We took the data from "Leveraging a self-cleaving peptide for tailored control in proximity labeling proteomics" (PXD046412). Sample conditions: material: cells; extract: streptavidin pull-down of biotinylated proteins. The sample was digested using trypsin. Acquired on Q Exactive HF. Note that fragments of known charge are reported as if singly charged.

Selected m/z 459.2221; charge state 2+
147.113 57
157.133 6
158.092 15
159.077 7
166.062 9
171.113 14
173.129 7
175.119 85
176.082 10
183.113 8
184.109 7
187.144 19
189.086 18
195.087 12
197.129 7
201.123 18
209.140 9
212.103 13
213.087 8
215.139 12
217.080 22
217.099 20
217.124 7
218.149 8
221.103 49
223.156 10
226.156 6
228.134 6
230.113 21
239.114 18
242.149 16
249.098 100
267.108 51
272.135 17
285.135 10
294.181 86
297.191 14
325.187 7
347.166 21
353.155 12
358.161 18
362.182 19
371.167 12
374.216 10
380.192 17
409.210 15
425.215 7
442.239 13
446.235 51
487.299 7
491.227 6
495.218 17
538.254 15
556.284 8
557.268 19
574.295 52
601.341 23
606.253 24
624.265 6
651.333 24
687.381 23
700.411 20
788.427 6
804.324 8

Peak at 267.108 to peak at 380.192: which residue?
The difference is 113.084, which corresponds to leucine or isoleucine (L/I), residue mass 113.084.

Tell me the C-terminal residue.
Lysine, written K.

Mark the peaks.
b2-H2O 249.10
y2 294.18
y1 147.11
b2 267.11
y5 651.33
b5-H2O 606.25
b3-H2O 362.18
int. IED 358.16
a2 239.11
int. HIED 495.22
b3 380.19
y4 538.25
y3 409.21
b4-H2O 491.23
b5 624.27

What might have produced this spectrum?
  EHIEDFK (confidence 0.99)

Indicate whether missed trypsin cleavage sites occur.
Zero.